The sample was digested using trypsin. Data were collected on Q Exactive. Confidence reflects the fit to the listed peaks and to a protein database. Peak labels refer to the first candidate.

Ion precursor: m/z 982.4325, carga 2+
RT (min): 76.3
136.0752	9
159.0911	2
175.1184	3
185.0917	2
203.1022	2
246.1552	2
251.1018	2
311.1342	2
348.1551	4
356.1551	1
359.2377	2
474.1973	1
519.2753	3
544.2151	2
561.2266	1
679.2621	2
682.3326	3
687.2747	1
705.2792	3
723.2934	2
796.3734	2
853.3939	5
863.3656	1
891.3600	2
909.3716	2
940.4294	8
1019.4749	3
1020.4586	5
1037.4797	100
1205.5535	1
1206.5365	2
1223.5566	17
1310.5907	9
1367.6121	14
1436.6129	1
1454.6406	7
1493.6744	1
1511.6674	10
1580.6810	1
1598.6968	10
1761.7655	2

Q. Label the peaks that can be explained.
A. 175.1184 y1 +R | 246.1552 y2 +A | 359.2377 y3 +I | 519.2753 y4 +C(+57.02) | 682.3326 y5 +Y | 796.3734 y6 +N | 853.3939 y7 +G | 940.4294 y8 +S | 1037.4797 y9 +P | 1223.5566 y10 +W | 1310.5907 y11 +S | 1367.6121 y12 +G | 1454.6406 y13 +S | 1511.6674 y14 +G | 1598.6968 y15 +S | 1761.7655 y16 +Y | 203.1022 b2 +TT | 1019.4749 y9-H2O | 1020.4586 y9-NH3 | 1205.5535 y10-H2O | 1206.5365 y10-NH3 | 1580.6810 y15-H2O | 185.0917 b2-H2O | 348.1551 b3-H2O | 723.2934 b8-H2O | 909.3716 b9-H2O | 251.1018 int. YS | 356.1551 int. PSGN | 136.0752 immonium Y | 159.0911 immonium W

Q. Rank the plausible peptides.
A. TTYSGSGSWPSGNYC(+57.02)IAR
P(correct): 99%

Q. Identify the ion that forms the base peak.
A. The peak at m/z 1037.4797 comes from y9, that is, the last 9 residues (PSGNYCIAR), charge 1+.

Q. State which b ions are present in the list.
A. b2.

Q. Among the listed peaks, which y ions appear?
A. y1, y2, y3, y4, y5, y6, y7, y8, y9, y10, y11, y12, y13, y14, y15 and y16.